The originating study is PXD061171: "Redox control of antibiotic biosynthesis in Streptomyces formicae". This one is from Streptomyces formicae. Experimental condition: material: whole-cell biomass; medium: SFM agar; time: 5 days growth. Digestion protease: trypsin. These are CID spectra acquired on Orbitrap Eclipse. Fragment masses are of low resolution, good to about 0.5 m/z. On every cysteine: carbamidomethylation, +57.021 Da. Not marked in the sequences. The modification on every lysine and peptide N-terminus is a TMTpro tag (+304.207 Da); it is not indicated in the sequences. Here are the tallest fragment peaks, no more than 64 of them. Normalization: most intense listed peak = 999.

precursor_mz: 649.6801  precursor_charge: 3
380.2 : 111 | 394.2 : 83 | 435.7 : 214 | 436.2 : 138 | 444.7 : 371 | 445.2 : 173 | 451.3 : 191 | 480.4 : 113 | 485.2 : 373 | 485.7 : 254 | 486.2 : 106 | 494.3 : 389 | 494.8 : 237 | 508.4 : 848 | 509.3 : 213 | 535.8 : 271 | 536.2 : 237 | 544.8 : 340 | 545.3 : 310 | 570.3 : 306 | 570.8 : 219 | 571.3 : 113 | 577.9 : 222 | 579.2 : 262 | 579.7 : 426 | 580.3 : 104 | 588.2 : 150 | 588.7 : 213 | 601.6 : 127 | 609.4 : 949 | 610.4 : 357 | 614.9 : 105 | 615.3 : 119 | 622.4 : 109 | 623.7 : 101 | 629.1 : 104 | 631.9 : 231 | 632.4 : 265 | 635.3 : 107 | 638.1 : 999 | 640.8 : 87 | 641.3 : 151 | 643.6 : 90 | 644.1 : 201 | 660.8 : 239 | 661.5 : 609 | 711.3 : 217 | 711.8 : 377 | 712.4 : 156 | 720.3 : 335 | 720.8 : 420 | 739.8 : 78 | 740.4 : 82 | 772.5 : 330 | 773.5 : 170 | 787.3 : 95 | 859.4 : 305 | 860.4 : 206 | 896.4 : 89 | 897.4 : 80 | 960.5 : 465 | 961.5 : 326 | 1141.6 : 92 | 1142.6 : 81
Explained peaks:
ion	m/z
y1	451.3
y2	508.4
y3	609.4
y4	772.5
y5	859.4
y6	960.5
b4	787.3
b4++	394.2
b5++	444.7
b6++	494.3
b7++	544.8
b8++	588.2
b10++	720.8
b6-H2O++	485.2
b7-H2O++	535.8
b9-H2O++	660.8
b10-H2O++	711.3
b11-H2O++	739.8
a3	622.4
y2 isotope	509.3
y3 isotope	610.4
y4 isotope	773.5
y5 isotope	860.4
y6 isotope	961.5
Top candidate: QCGHTVTSYTGK
Confidence in the match: 99%
Mods: only the fixed ones
Chemical formula: C71[13C]14H137N19[15N]4O26S
Monoisotopic mass: 1946.0177 Da
Matched intensity: 47%
Protein: DNA 3'-5' helicase (KY5_5947c, A0A291QHP7)
Precursor neutral mass: 1946.018 Da
Order not shown by the fragments: Q1-H4